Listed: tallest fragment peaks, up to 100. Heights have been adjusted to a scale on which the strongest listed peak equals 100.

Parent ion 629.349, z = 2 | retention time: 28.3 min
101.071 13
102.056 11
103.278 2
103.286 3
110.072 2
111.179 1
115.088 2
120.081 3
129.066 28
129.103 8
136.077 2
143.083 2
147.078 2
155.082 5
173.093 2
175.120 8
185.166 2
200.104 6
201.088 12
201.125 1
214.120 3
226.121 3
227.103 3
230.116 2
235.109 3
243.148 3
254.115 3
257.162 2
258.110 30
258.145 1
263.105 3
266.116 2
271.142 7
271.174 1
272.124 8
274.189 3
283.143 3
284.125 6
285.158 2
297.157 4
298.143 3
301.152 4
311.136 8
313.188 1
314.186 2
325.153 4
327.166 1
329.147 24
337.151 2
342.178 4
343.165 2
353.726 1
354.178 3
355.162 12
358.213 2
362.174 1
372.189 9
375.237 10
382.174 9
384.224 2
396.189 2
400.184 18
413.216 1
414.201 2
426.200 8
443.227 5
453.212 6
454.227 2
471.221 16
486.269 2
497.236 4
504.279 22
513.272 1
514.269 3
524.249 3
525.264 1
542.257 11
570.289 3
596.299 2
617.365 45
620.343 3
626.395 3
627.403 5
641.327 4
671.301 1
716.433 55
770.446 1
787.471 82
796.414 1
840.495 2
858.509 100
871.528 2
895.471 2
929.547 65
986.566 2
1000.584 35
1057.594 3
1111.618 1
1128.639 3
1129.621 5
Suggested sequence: GAEAAAAVLETVR (near certain)
PTMs: none | Calculated monoisotopic mass: 1256.6725 Da | Matched intensity: 81% | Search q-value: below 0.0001 | Protein match: 6,7-dimethyl-8-ribityllumazine synthase (ribH, P61940) | Protein's organism: Nitratidesulfovibrio vulgaris
Matched peaks: 101.071 = a2 | 102.056 = immonium E | 115.088 = int(AA-CO) | 129.066 = b2 | 143.083 = int(AA) | 173.093 = int(AE-CO) | 175.120 = y1 | 201.088 = int(AE) | 201.125 = int(TV) | 214.120 = int(AAA) | 230.116 = a3 | 254.115 = int(AEA-H2O) | 257.162 = y2-NH3 | 258.110 = b3 | 272.124 = int(AEA) | 274.189 = y2 | 285.158 = int(AAAA) | 301.152 = a4 | 311.136 = b4-H2O | 313.188 = int(AAAV) | 329.147 = b4 | 343.165 = int(AEAA) | 358.213 = y3-NH3 | 372.189 = a5 | 375.237 = y3 | 382.174 = b5-H2O | 400.184 = b5 | 443.227 = a6 | 453.212 = b6-H2O | 471.221 = b6 | 486.269 = y4-H2O | 504.279 = y4 | 524.249 = b7-H2O | 542.257 = b7 | 617.365 = y5 | 620.343 = p-H2O++ | 641.327 = b8 | 716.433 = y6 | 770.446 = y7-NH3 | 787.471 = y7 | 840.495 = y8-H2O | 858.509 = y8 | 929.547 = y9 | 1000.584 = y10 | 1111.618 = y11-H2O | 1129.621 = y11

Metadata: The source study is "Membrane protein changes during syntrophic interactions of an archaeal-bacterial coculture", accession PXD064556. The study covers Nitratidesulfovibrio vulgaris str. Hildenborough and Methanococcus maripaludis S2. Sample details: material: whole cells; medium: CCMA medium, anaerobic, 37 °C; time: stationary phase. Protein cleavage by trypsin. The spectra come from Orbitrap Exploris 480, and fragmentation was by HCD.